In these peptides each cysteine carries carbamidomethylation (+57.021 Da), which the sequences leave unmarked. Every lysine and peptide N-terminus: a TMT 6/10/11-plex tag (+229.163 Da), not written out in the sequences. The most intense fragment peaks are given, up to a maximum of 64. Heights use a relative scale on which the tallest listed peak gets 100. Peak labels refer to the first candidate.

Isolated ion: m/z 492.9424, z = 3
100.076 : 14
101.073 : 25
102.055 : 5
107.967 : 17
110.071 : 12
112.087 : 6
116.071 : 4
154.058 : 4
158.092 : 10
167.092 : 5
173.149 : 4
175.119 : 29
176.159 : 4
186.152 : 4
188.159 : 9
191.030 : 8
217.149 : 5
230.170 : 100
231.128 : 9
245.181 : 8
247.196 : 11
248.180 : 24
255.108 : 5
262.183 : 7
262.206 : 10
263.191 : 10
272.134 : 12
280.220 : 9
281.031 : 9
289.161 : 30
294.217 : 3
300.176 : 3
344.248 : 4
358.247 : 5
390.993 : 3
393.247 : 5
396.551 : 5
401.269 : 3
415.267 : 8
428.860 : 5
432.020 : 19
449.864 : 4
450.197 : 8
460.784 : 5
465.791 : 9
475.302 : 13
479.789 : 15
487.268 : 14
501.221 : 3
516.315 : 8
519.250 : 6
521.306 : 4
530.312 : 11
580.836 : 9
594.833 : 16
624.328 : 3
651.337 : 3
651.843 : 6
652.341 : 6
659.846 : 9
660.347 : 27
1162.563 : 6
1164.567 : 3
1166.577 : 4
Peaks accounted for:
175.119  y1+
289.161  y2+
519.250  y4+
294.217  b1++
358.247  b2++
415.267  b3++
479.789  b4++
530.312  b5++
594.833  b6++
158.092  y1-NH3+
272.134  y2-NH3+
521.306  b5-H2O++
487.268  precursor-NH3+++
102.055  imm. E
112.087  imm. R-NH3
230.170  intact tag
Proposed sequence: KQNETENR
Confidence: almost certain, 99%
PTMs: only the fixed ones
Explained intensity: 41%
Backbone bonds with an ion: 7 of 7
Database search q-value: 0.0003

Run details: The material is from Mus musculus. Sample conditions: material: CD4+ T cell blasts; extract: streptavidin affinity purification; mixed: p110δ-AviTag vs control pull-down, unstimulated vs TCR-stimulated. Proteolysis was carried out with trypsin. MS instrument: Q Exactive Plus | fragmentation: HCD.